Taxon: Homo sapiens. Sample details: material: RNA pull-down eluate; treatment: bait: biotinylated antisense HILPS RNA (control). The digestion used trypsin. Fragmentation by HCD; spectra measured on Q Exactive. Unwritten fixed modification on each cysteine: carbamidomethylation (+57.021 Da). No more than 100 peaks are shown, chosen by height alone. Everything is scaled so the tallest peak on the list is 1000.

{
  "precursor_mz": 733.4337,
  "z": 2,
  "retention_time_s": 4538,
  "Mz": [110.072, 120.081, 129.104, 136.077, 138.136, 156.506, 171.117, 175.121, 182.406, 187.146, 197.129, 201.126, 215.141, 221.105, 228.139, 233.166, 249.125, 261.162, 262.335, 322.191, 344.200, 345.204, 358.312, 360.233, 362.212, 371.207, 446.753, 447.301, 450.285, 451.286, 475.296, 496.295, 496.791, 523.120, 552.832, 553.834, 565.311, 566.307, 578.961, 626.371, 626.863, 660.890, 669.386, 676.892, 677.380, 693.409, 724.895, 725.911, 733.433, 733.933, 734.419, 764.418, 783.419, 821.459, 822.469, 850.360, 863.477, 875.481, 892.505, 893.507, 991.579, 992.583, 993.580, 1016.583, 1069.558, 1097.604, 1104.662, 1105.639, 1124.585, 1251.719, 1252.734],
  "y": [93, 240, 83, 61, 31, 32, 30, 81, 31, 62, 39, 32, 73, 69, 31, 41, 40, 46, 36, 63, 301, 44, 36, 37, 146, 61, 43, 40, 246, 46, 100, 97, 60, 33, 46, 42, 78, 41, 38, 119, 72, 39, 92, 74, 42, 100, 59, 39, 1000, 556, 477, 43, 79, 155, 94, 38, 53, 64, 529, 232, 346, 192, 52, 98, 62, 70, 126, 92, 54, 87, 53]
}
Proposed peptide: LTFLVAQKDFRK
Est. probability: 99%
Modifications: none
Calculated mass: 1464.8453 Da
Mass error: +5.2 ppm
Matched intensity: 71%
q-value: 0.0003
Neutral mass: 1464.853 Da
Fragment assignments:
imm F	120.081
y1-H2O	129.104
a2	187.146
b2-H2O	197.129
b2	215.141
FL-CO internal	233.166
TF internal	249.125
FL internal	261.162
b3-H2O	344.200
b3-H2O+i	345.204
FLV internal	360.233
b3	362.212
y7^2	446.753
a4	447.301
y3	450.285
y3+i	451.286
b4	475.296
y8^2	496.295
y9^2	552.832
y4	565.311
y10^2	626.371
y11^2	676.892
y5	693.409
precursor^2	733.433
precursor^2+i	733.933
y6	821.459
y6+i	822.469
y7-NH3	875.481
y7	892.505
y7+i	893.507
y8	991.579
y8+i	992.583
y8+2i	993.580
b9	1016.583
y9	1104.662
y10	1251.719